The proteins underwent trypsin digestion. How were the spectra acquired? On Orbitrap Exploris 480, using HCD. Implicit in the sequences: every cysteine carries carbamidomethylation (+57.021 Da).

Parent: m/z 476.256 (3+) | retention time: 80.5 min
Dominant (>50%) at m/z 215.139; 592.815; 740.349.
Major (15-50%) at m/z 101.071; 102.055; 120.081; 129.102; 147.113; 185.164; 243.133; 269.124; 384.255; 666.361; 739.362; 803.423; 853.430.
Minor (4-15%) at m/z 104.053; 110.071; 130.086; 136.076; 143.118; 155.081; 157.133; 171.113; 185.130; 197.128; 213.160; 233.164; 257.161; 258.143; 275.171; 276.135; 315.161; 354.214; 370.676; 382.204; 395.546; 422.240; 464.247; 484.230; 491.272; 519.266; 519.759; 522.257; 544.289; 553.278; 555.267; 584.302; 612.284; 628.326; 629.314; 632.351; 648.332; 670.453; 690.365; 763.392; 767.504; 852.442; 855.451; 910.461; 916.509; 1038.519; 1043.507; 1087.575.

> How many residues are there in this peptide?
12 residues long.

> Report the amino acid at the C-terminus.
The residue is lysine (K).

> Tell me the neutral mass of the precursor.
1425.746 Da. Working: subtract the proton mass 1.00728 from the m/z, then multiply by 3.

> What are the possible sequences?
#1 LEPGNLHLMFQK	99%

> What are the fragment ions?
immonium Q 101.071, immonium E 102.055, immonium M 104.053, immonium H 110.071, immonium F 120.081, y1-H2O 129.102, y1-NH3 130.086, y1 147.113, internal PG 155.081, a2 215.139, b2 243.133, y2-H2O 257.161, y2-NH3 258.143, internal PGN 269.124, y2 275.171, internal FQ 276.135, y10+++ 395.546, y3 422.240, internal PGNLH 519.266, y9++ 544.289, y4 553.278, y10-NH3++ 584.302, y10++ 592.815, internal PGNLHL 632.351, y11-H2O++ 648.332, y5 666.361, y6 803.423, y7 916.509, y9 1087.575